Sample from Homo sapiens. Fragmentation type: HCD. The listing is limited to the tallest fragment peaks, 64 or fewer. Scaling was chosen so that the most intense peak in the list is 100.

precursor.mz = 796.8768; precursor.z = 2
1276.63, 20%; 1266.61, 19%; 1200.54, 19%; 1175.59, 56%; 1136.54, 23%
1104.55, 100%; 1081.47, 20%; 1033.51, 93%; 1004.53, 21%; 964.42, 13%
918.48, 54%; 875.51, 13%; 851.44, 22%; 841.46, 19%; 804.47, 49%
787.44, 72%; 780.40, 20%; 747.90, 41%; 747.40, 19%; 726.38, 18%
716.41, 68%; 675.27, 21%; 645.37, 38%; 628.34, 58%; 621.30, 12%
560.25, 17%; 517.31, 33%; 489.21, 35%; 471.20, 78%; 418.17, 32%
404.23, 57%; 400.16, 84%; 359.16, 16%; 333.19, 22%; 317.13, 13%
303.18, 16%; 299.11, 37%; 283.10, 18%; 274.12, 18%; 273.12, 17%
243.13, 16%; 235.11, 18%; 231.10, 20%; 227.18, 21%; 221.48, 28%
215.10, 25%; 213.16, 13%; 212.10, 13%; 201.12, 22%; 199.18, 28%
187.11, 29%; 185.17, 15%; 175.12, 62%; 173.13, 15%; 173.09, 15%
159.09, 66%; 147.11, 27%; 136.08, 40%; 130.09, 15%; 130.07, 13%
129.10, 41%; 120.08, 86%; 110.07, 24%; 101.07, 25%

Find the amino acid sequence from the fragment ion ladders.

The precursor, m/z 796.8768 with charge state 2+, has neutral mass 1591.739 Da.

We read the y series from the C-terminus, starting from water plus a proton (19.018):
y1 175.12: +156.10 = R
y2 303.18: +128.06 = Q
y3 404.23: +101.05 = T
y4 517.31: +113.08 = L/I
y5 645.37: +128.06 = Q
y6 716.41: +71.04 = A
y7 787.44: +71.03 = A
y8 918.48: +131.04 = M
y9 1033.51: +115.03 = D
y10 1104.55: +71.04 = A
y11 1175.59: +71.04 = A
y12 1276.63: +101.04 = T
From the final y ion to the full peptide (MH+): 316.12 = perhaps C(+57.02) + R (order unknown)

For the b series, read from the N-terminus and start from a proton (1.007):
b2 317.13: +316.12 = perhaps C(+57.02) + R (order unknown)
b3 418.17: +101.04 = T
b4 489.21: +71.04 = A
b5 560.25: +71.04 = A
b6 675.27: +115.02 = D

Combined: <gap 316.12>TAADMAAQLTQR. These steps give only the mass of each gap. Read L as L or I.

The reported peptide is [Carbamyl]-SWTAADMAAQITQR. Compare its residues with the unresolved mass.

316.12 Da is [Carbamyl]-SW, whose residues add up to 316.117.
The peptide's calculated mass is 1591.741 Da.

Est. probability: 0.99
Fragment annotation: 1104.55 y10, 1033.51 y9, 400.16 b3-H2O, 471.20 b4-H2O, 787.44 y7, 716.41 y6, 159.09 imm(W), 175.12 y1, 628.34 y5-NH3, 404.23 y3, 1175.59 y11, 918.48 y8, 645.37 y5, 299.11 b2-H2O, 489.21 b4, 517.31 y4, 418.17 b3, 101.07 imm(Q), 675.27 b6, 1276.63 y12, 274.12 internal-MAA, 560.25 b5, 359.16 internal-TAAD, 303.18 y2, 173.09 internal-TA, 317.13 b2